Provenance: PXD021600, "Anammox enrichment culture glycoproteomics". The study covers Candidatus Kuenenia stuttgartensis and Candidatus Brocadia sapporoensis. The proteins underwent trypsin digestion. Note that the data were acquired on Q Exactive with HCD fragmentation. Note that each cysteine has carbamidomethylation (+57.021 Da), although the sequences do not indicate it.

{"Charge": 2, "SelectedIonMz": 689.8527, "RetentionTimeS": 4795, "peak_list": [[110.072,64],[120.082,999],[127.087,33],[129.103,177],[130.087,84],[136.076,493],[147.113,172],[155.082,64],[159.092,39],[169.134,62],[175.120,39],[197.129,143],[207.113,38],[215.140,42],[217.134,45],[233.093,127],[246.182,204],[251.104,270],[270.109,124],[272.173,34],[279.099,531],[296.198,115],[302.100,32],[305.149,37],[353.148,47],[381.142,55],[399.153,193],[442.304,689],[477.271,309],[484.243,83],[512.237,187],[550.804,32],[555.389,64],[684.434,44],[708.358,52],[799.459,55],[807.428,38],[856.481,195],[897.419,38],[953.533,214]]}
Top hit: YDFPGDEIPVVK
Estimated confidence: very strong, 99%
Modified residues: none
Formula: C65H95N13O20
Monoisotopic mass: 1377.6816 Da
Error: +6.7 ppm
Intensity explained: 88%
Bond coverage: 9 of 11
Explained peaks: 120.082 (immonium F) | 127.087 (int. PG-CO) | 129.103 (y1-H2O) | 130.087 (y1-NH3) | 136.076 (immonium Y) | 147.113 (y1) | 155.082 (int. PG) | 169.134 (int. PV-CO) | 197.129 (int. PV) | 246.182 (y2) | 251.104 (a2) | 270.109 (int. PGD) | 279.099 (b2) | 296.198 (int. PVV) | 302.100 (int. GDE) | 399.153 (int. PGDE) | 442.304 (y4) | 477.271 (y9(2+)) | 512.237 (int. PGDEI) | 550.804 (y10(2+)) | 555.389 (y5) | 684.434 (y6) | 799.459 (y7) | 856.481 (y8) | 953.533 (y9)